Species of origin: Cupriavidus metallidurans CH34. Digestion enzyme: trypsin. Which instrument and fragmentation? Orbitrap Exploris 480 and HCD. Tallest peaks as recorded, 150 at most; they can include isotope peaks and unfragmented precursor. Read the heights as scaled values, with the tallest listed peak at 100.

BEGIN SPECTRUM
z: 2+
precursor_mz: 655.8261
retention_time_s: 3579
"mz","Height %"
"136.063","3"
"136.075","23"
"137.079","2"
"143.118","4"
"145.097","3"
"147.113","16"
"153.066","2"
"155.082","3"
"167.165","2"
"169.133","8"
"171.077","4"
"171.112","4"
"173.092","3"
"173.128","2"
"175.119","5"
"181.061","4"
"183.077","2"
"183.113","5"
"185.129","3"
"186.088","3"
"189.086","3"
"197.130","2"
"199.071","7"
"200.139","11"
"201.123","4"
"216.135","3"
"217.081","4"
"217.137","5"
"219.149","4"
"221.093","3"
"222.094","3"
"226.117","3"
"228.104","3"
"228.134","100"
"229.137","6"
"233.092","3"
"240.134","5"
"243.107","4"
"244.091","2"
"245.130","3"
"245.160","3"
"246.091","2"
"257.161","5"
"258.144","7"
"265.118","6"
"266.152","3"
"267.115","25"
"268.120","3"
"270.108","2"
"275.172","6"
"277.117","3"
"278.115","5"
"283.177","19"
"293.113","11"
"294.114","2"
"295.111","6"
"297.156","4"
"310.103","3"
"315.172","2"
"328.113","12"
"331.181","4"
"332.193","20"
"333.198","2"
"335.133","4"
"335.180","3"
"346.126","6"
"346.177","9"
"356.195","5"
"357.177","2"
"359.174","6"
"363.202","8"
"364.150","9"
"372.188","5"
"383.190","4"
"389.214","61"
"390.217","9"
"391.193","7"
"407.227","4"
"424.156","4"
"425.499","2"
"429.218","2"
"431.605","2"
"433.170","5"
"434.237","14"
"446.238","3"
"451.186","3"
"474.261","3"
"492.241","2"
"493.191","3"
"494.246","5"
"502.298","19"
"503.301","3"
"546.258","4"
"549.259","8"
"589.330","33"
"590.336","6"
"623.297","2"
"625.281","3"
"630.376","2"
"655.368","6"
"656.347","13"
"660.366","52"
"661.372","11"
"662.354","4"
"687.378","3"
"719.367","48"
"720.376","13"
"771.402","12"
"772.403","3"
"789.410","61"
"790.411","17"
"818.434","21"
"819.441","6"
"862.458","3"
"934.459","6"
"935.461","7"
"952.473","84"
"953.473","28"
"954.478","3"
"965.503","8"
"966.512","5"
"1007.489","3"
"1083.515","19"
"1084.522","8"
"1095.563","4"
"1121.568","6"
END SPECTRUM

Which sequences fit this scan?
GGLMYEASIGGQK
Est. probability: 0.99

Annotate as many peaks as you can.
y1 147.113
y2 275.172
y3 332.193
y4 389.214
y5 502.298
y6 589.330
y7 660.366
y8 789.410
y9 952.473
y10 1083.515
b3 228.134
b4 359.174
y2-H2O 257.161
y2-NH3 258.144
y4-NH3 372.188
y8-H2O 771.402
y9-H2O 934.459
a3 200.139
a4 331.181
internal-GL-CO 143.118
internal-GL 171.112
internal-SI-CO 173.128
internal-SI-H2O 183.113
internal-GQ 186.088
internal-SI 201.123
internal-LM-CO 217.137
internal-GGQ 243.107
internal-LM 245.130
internal-YE-CO 265.118
internal-MY-CO 267.115
internal-YE 293.113
internal-MY 295.111
internal-IGGQ 356.195
internal-YEA 364.150
internal-MYE 424.156
internal-YEAS 451.186
immonium Y 136.075
immonium Y M+1 137.079
b3 M+1 229.137
internal-MY-CO M+1 268.120
internal-YE M+1 294.114
y3 M+1 333.198
y4 M+1 390.217
y5 M+1 503.301
y6 M+1 590.336
y7 M+1 661.372
y8-H2O M+1 772.403
y8 M+1 790.411
y9-H2O M+1 935.461
y9 M+1 953.473
y9 M+2 954.478
y10 M+1 1084.522
Probable second peptide in the scan: ESEFVGLDSATR (2+, m/z 655.81): y1 175.119, b2 217.081, b3 346.126, y4 434.237, b4 493.191, y5 549.259, y7 719.367, y8 818.434, y9 965.503